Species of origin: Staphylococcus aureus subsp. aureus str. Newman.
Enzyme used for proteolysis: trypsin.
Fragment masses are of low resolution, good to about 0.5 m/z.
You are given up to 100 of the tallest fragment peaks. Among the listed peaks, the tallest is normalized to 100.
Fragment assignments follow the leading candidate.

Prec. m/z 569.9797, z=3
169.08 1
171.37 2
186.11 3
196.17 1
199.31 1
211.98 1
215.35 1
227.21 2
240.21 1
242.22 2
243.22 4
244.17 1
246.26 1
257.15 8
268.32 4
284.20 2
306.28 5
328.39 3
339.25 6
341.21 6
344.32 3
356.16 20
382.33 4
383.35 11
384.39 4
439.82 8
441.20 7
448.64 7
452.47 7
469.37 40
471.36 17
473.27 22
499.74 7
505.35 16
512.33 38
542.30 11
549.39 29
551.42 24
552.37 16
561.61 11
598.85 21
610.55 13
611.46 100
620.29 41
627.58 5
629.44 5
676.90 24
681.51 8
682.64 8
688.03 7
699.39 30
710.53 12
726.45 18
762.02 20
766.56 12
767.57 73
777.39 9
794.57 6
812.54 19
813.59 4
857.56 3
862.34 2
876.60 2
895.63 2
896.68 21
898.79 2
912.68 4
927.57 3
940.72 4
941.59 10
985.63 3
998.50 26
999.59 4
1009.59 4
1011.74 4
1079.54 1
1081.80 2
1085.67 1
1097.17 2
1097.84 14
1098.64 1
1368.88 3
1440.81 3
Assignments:
| m/z | ion |
|---|---|
| 186.11 | b_2 |
| 257.15 | b_3 |
| 268.32 | y_2 |
| 306.28 | y_5^2 |
| 339.25 | b_4-NH3 |
| 356.16 | b_4 or y_6^2 |
| 383.35 | y_3 |
| 439.82 | y_8-H2O^2 |
| 469.37 | b_5 |
| 471.36 | b_9^2 |
| 505.35 | y_9^2 |
| 512.33 | y_4 |
| 549.39 | b_11^2 |
| 598.85 | b_12^2 |
| 611.46 | y_5 |
| 620.29 | y_11^2 |
| 676.90 | y_12^2 |
| 681.51 | b_7-H2O |
| 699.39 | b_7 |
| 710.53 | y_6 |
| 726.45 | y_13^2 |
| 762.02 | y_14^2 |
| 767.57 | y_7 |
| 777.39 | b_15^2 |
| 794.57 | b_8-H2O |
| 812.54 | b_8 |
| 813.59 | b_8 13C |
| 896.68 | y_8 |
| 941.59 | b_9 |
| 998.50 | b_10 |
| 999.59 | b_10 13C |
| 1009.59 | y_9 |
| 1440.81 | b_14 |
Best match: GQAVITEIEGVVEDIK(+8)
Confidence: confident
Alternatives: none in contention
Molecular formula: C68[13C]6H126N16[15N]2O27
Monoisotopic mass: 1706.9182 Da
Error: -0.5 ppm
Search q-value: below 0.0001
Order taken from the database: G1-Q2, T6-E7